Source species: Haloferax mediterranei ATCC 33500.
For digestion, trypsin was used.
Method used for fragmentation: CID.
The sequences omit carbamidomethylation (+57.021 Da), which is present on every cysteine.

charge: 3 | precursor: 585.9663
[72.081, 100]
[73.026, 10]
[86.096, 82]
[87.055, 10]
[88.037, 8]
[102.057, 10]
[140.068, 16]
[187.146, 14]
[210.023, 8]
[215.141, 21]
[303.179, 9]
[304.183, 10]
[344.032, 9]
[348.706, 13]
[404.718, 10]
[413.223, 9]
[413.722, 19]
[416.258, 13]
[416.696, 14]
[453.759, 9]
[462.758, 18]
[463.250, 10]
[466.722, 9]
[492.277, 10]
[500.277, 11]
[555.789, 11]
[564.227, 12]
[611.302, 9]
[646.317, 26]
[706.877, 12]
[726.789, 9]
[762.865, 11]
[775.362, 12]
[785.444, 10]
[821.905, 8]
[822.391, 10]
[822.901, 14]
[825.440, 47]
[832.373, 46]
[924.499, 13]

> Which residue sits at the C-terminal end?
Residue: arginine (R).

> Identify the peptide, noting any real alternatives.
LTERPVEVGEDDLQR - 99%

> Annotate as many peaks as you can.
mz,ion
72.081,imm V
86.096,imm L/I
88.037,imm D
187.146,a2
215.141,b2
303.179,y2
348.706,b6++
404.718,b7-NH3++
413.223,b7++
416.258,y3
416.696,y7++
453.759,b8-H2O++
462.758,b8++
500.277,b4
555.789,b10++
611.302,int PVEVGE
646.317,y5
762.865,y13-NH3++
775.362,y6
821.905,y14++
825.440,b7
832.373,y7
924.499,b8

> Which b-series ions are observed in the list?
b2, b4, b6, b7, b8 and b10.

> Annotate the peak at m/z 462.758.
m/z 462.758, ion b8++, the first 8 residues (LTERPVEV), charge 2+.

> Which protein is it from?
Alkylhydroperoxidase (HFX_1239, I3R3Z2), residues 130 to 144.